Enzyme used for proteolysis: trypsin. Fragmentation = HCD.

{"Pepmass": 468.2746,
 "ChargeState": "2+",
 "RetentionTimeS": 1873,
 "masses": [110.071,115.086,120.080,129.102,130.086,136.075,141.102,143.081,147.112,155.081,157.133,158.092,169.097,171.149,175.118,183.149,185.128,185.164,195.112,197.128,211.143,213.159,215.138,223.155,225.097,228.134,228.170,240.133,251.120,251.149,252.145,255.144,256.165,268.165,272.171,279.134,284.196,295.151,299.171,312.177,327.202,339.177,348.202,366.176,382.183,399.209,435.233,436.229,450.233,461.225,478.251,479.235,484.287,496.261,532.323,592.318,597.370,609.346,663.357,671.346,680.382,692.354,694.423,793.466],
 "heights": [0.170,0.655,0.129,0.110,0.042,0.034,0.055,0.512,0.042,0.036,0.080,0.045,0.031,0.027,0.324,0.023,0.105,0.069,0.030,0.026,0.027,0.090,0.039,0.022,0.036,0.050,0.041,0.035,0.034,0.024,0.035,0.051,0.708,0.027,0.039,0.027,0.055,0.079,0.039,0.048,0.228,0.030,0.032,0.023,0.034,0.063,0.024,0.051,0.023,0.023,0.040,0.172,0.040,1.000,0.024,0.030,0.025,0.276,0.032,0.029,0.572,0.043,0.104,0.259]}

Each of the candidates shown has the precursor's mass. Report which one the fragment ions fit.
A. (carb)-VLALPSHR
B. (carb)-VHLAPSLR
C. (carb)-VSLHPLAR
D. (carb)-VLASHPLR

Candidate A. b and y ions matched: 10 for A, 4 for B, 3 for C and 7 for D.

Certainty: near certain, 99%
Ions assigned:
110.071: Imm-H
115.086: a1
143.081: b1
157.133: int. LA-CO
158.092: y1-NH3
175.118: y1
183.149: int. LP-CO
185.128: int. LA
211.143: int. LP
225.097: int. SH
228.170: a2
256.165: b2
295.151: y2-NH3
312.177: y2
327.202: b3
382.183: y3-NH3
399.209: y3
435.233: int. LPSH
478.251: y4-H2O
479.235: y4-NH3
496.261: y4
592.318: y5-NH3
609.346: y5
663.357: y6-NH3
680.382: y6
793.466: y7